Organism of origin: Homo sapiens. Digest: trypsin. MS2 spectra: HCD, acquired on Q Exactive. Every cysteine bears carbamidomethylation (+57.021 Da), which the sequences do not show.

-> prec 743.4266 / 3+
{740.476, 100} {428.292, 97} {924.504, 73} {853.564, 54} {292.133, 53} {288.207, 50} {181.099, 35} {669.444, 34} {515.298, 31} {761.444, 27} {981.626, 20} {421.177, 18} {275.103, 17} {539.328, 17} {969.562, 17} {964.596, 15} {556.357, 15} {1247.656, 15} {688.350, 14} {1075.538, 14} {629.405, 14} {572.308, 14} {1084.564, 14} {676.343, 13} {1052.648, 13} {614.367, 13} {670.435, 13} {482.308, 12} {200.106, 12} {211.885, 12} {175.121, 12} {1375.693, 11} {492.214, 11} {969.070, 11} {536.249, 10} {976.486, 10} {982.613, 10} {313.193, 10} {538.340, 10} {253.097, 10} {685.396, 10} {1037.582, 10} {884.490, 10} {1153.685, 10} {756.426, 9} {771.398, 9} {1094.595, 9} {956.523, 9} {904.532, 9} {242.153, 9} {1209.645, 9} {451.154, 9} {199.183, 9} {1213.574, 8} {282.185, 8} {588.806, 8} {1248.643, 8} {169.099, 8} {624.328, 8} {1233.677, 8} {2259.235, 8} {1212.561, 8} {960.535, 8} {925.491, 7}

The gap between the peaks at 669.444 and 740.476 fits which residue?
A gap of 71.032 fits alanine (A), residue mass 71.037.

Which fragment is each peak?
428.292 is y4, 556.357 is y5 +Q, 669.444 is y6 +L, 740.476 is y7 +A, 853.564 is y8 +I, 981.626 is y9 +Q, 1052.648 is y10 +A, 1153.685 is y11 +T, 904.532 is y18 2+, 969.070 is y19 2+ +E, 292.133 is b2 +YQ, 421.177 is b3 +E, 492.214 is b4 +A, 676.343 is b6 +LA, 976.486 is b9 +KGD, 1075.538 is b10 +V, 588.806 is b11 2+ +T, 1247.656 is b12 +A, 624.328 is b12 2+, 1375.693 is b13 +Q, 688.350 is b13 2+, 539.328 is y5-NH3, 964.596 is y9-NH3, 960.535 is y19-NH3 2+, 275.103 is b2-NH3, 771.398 is b15-H2O 2+, 169.099 is PA internal, 200.106 is AQ internal, 242.153 is QI internal, 282.185 is PAL internal, 313.193 is AQI internal

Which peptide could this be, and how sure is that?
YQEALAKGDVTAQIALQPALK 0.99

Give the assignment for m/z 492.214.
That's b4 at m/z 492.214, in other words the first 4 residues (YQEA), charge 1+.

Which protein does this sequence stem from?
Superoxide dismutase [Mn], mitochondrial (SOD2, P04179), residues 69 to 89.

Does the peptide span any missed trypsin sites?
1, namely after K7.